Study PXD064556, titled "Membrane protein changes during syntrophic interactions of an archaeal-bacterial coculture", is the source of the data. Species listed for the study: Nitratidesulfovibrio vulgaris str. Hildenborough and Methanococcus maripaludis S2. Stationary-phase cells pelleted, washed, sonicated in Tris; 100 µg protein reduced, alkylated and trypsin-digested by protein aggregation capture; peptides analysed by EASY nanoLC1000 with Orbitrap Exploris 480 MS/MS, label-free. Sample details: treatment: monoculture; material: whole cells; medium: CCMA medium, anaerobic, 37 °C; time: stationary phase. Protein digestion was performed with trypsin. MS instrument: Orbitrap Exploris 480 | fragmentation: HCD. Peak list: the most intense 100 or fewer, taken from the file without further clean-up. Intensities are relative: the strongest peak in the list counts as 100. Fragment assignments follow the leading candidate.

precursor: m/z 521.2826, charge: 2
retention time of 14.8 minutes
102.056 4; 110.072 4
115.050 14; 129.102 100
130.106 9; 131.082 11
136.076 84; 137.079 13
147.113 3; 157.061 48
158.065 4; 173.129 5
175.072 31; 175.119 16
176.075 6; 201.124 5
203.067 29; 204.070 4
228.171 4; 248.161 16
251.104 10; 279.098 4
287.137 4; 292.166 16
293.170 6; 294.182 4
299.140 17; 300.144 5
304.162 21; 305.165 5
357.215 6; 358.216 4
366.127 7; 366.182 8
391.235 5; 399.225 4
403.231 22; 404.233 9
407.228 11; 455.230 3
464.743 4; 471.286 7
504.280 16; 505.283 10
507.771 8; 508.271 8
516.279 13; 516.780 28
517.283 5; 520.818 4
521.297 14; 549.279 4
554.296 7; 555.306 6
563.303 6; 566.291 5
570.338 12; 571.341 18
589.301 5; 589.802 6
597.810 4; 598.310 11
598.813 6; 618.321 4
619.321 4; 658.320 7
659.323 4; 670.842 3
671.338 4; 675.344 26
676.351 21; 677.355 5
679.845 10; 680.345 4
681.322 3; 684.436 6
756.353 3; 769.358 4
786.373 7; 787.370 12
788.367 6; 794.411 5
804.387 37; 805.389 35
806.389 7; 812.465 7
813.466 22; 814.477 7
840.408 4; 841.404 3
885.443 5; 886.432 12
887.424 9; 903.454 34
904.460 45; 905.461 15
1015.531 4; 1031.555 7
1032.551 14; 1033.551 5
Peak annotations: 147.113 -> y1 +K, 248.161 -> y2 +T, 563.303 -> y5 +SID, 813.466 -> y7 +HI, 407.228 -> y7++, 464.743 -> y8++ +D, 366.182 -> b3 +IDH, 566.291 -> b5 +IS, 794.411 -> b7 +ID, 129.102 -> y1-H2O, 201.124 -> a2, 110.072 -> immonium H, 130.106 -> y1-H2O M+1
Proposed sequence: IDHISIDTK
How sure: highly likely, 90%
Precursor error: +0.4 ppm; Bonds covered: 7 of 8; Protein: CBS domain Related protein (MMP0420, Q6M051); Position in protein: 247-255
Probable second peptide in the scan: SDYYKVEGNTVER, charge 3, m/z 520.59; its peaks: 175.119 -> y1, 203.067 -> b2, 304.162 -> y2, 403.231 -> y3, 504.280 -> y4, 618.321 -> y5, 675.344 -> y6, 804.387 -> y7, 903.454 -> y8, 1031.555 -> y9